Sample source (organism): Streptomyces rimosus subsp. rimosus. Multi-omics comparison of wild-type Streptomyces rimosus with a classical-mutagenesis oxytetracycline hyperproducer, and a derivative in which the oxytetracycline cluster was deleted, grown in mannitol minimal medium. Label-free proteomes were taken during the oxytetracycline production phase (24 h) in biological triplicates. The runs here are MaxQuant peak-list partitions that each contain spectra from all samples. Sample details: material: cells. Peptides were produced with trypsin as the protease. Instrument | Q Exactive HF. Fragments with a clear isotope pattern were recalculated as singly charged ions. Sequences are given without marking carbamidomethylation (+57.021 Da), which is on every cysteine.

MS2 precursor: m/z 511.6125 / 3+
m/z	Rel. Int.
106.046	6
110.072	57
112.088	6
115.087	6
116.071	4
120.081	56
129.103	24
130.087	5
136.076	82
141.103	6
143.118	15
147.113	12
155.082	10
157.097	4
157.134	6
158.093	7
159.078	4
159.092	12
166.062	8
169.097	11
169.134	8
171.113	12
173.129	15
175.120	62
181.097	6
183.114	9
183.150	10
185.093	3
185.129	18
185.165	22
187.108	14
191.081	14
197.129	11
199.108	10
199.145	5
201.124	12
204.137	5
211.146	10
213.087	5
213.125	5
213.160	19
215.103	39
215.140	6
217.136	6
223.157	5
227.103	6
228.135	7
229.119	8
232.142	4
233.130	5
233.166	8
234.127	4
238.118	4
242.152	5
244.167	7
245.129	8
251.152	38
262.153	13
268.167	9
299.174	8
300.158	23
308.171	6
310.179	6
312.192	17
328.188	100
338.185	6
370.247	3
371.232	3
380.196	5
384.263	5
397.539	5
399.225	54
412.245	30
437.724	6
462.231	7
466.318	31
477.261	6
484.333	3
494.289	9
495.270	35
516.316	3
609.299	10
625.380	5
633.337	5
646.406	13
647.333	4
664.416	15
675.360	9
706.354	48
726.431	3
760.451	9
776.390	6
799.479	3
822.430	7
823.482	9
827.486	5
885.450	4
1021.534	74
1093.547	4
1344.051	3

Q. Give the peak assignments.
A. y1+ at 175.120; y4+ at 462.231; y5+ at 609.299; y6+ at 706.354; b4+ at 466.318; b6+ at 664.416; b7+ at 827.486; y1-NH3+ at 158.093; b6-H2O+ at 646.406; int LPT at 312.192; imm(R-NH3) at 112.088; imm(F) at 120.081; imm(Y) at 136.076

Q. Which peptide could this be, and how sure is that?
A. RVPLPTYPFEGTR (99%)